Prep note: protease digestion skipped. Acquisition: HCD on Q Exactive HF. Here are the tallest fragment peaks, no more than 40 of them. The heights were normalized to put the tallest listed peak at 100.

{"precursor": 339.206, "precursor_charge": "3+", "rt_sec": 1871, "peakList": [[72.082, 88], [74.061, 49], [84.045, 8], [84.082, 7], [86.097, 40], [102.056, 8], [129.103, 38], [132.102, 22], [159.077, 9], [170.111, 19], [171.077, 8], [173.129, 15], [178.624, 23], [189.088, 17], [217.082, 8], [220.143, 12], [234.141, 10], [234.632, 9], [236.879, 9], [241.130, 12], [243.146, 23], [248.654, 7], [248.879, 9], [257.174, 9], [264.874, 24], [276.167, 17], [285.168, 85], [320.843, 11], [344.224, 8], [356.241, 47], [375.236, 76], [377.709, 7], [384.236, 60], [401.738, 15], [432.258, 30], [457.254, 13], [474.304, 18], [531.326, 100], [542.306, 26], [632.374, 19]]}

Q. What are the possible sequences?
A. {"RQVTGVTRV": "almost certain"}

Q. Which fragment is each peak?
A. 531.326 = y5; 72.082 = imm(V); 285.168 = b2; 375.236 = y3; 384.236 = b3; 74.061 = imm(T); 356.241 = a3; 542.306 = b5; 243.146 = b4^2+; 632.374 = y6; 474.304 = y4; 234.141 = b4-18^2+; 159.077 = int TG; 257.174 = a2; 234.632 = b4-17^2+; 84.045 = imm(Q-17)

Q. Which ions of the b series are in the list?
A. b2, b3, b4 and b5.

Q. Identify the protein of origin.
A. Nascent polypeptide-associated complex subunit alpha (NACA, Q13765), residues 86 to 94.

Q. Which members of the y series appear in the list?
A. y3, y4, y5 and y6.

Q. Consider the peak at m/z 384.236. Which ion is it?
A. At m/z 384.236: b3, corresponding to the first 3 residues (RQV), charge 1+.